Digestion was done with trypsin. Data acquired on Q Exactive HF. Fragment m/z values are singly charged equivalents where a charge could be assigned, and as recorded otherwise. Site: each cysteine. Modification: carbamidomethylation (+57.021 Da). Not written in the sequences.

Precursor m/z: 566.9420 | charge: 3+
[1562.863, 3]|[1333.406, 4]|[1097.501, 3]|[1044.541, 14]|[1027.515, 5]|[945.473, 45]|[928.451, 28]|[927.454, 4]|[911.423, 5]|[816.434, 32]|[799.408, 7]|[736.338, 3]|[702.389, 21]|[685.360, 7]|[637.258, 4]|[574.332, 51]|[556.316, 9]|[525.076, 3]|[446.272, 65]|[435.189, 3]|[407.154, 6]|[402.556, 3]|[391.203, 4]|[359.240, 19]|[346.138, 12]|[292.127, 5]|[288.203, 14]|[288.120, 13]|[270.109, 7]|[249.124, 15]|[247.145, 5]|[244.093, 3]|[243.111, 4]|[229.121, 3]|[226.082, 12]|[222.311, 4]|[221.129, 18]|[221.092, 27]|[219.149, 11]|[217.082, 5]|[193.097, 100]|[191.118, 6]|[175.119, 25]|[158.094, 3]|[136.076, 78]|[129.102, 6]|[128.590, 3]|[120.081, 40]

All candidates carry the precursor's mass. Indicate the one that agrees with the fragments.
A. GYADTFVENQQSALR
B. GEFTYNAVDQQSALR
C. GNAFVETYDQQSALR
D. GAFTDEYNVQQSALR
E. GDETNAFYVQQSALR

(A)
Series b and y, matched ions: 12 for A, 7 for B, 7 for C, 6 for D and 6 for E.

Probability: 99%
Ions assigned:
175.119  y1
288.203  y2
359.240  y3
446.272  y4
574.332  y5
702.389  y6
816.434  y7
945.473  y8
1044.541  y9
221.092  b2
292.127  b3
407.154  b4
158.094  y1-NH3
556.316  y5-H2O
685.360  y6-NH3
799.408  y7-NH3
928.451  y8-NH3
1027.515  y9-NH3
637.258  b6-H2O
193.097  a2
217.082  DT internal
219.149  FV-CO internal
221.129  TF-CO internal
226.082  EN-H2O internal
243.111  NQ internal
244.093  EN internal
247.145  FV internal
249.124  TF internal
270.109  ADT-H2O internal
288.120  ADT internal
435.189  ADTF internal
120.081  imm F
136.076  imm Y